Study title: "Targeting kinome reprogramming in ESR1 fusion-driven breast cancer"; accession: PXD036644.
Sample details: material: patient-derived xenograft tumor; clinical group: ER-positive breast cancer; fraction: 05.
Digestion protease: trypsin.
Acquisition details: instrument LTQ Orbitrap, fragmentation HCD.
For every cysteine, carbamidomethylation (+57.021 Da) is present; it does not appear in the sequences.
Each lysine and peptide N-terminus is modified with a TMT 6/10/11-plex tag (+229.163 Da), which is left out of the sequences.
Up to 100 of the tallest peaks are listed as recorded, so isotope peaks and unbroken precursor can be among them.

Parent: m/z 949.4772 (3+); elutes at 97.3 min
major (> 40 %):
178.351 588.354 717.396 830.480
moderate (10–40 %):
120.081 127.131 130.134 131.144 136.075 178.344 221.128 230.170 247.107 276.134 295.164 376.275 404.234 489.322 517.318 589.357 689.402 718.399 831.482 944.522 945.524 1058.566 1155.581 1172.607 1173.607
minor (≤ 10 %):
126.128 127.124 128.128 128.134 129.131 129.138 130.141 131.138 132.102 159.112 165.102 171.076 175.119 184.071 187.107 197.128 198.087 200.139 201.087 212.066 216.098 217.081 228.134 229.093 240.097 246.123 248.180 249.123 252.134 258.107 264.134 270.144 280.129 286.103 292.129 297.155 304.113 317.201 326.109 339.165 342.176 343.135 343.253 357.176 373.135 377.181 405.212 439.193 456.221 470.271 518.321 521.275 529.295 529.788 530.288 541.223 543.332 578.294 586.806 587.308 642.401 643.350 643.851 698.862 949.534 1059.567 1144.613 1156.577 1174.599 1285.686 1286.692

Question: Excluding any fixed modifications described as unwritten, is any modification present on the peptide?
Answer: No reportable modification.

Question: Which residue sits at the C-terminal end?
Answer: That is leucine or isoleucine (L/I).

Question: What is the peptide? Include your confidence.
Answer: SSIAELNNNIQSVSDTSSVTFQYL
Estimated confidence: very strong

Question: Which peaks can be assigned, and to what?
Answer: 132.10 [y1] | 295.16 [y2] | 317.20 [b1] | 404.23 [b2] | 517.32 [b3] | 588.35 [b4] | 717.40 [b5] | 830.48 [b6] | 944.52 [b7] | 1058.57 [b8] | 1172.61 [b9] | 1285.69 [b10] | 405.21 [y3-H2O] | 1155.58 [b9-NH3] | 489.32 [a3] | 689.40 [a5] | 1144.61 [a9] | 159.11 [SV-CO internal] | 187.11 [SV internal] | 198.09 [QS-H2O internal] | 200.14 [LN-CO internal] | 201.09 [AE internal] | 216.10 [QS internal] | 217.08 [DT internal] | 221.13 [TF-CO internal] | 228.13 [LN internal] | 229.09 [NN internal] | 249.12 [TF internal] | 264.13 [QY-CO internal] | 276.13 [FQ internal] | 286.10 [SDT-H2O internal] | 292.13 [QY internal] | 304.11 [SDT internal] | 339.17 [ELN-H2O internal] | 342.18 [LNN internal] | 343.14 [NNN internal] | 357.18 [ELN internal] | 377.18 [TFQ internal] | 439.19 [FQY internal] | 456.22 [LNNN internal] | 120.08 [immonium F] | 136.08 [immonium Y] | 230.17 [cleaved tag] | 126.13 [reporter] | 127.12 [reporter] | 127.13 [reporter] | 128.13 [reporter] | 128.13 [reporter] | 129.13 [reporter] | 129.14 [reporter] | 130.13 [reporter] | 130.14 [reporter] | 131.14 [reporter] | 131.14 [reporter] | 518.32 [b3 M+1] | 589.36 [b4 M+1] | 718.40 [b5 M+1] | 831.48 [b6 M+1] | 945.52 [b7 M+1] | 1059.57 [b8 M+1] | 1156.58 [b9-NH3 M+1] | 1173.61 [b9 M+1] | 1286.69 [b10 M+1]

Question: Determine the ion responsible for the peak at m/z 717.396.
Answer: The m/z 717.396 peak is b5, meaning the first 5 residues (SSIAE), charge 1+.

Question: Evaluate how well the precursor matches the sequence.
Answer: Error -3.0 ppm vs. calculated m/z 949.4801.

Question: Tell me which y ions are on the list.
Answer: y1 and y2.